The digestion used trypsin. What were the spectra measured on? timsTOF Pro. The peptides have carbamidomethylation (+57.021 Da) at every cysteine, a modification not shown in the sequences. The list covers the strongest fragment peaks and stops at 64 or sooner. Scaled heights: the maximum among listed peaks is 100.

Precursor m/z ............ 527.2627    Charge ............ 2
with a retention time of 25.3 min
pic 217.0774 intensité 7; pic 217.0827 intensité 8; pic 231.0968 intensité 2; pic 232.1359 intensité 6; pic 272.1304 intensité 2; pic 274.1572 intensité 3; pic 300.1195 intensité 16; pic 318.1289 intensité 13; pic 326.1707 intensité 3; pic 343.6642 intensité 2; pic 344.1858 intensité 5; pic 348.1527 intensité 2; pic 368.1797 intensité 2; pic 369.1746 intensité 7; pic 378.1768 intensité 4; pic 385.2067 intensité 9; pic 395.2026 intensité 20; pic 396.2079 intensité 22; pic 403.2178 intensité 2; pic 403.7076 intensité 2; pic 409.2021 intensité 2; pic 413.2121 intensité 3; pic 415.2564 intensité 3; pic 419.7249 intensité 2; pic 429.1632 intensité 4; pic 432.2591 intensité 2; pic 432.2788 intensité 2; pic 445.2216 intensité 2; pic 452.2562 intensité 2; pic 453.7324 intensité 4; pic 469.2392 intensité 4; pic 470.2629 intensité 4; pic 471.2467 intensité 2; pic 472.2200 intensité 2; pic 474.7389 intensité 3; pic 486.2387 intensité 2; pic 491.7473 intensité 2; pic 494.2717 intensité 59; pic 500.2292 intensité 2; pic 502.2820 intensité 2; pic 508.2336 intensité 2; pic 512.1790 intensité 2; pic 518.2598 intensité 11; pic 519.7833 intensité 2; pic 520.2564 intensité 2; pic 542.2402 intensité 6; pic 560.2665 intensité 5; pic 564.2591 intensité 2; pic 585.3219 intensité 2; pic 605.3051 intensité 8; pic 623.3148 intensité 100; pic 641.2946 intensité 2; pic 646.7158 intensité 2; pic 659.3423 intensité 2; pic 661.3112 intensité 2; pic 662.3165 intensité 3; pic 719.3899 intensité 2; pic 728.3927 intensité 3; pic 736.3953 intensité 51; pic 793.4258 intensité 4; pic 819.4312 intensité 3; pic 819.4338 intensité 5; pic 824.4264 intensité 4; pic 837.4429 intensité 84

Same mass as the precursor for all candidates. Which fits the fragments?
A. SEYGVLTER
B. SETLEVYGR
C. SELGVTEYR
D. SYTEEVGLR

Answer: B

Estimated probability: 99%
Assignments: 217.0827 = b2; 231.0968 = int ET; 232.1359 = y2; 300.1195 = b3-18; 318.1289 = b3; 378.1768 = y3-17; 395.2026 = y3; 474.7389 = y8-18^2; 494.2717 = y4; 518.2598 = precursor-18^2; 542.2402 = b5-18; 605.3051 = y5-18; 623.3148 = y5; 736.3953 = y6; 819.4338 = y7-18; 837.4429 = y7